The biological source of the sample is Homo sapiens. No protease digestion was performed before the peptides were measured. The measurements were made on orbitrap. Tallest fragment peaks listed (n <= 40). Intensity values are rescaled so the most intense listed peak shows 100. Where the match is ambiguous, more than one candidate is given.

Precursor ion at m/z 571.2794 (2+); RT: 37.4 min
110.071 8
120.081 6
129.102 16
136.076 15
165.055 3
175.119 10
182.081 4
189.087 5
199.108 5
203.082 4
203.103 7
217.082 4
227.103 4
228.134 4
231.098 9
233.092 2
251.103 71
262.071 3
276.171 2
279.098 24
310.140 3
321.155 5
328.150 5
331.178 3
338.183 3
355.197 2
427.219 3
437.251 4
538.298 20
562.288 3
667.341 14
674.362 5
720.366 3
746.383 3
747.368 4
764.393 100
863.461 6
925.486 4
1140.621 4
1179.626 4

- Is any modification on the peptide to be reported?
  No, there is none to report.

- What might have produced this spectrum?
  DYVPETVYR, 99%

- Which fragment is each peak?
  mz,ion
136.076,imm. Y
175.119,y1
199.108,internal PE-CO
203.103,internal ET-CO
227.103,internal PE
231.098,internal ET
251.103,a2
279.098,b2
310.140,internal PET-H2O
321.155,y2-NH3
328.150,internal PET
338.183,y2
427.219,internal VPET
437.251,y3
538.298,y4
667.341,y5
746.383,y6-H2O
747.368,y6-NH3
764.393,y6
863.461,y7

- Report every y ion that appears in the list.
  y1, y2, y3, y4, y5, y6 and y7.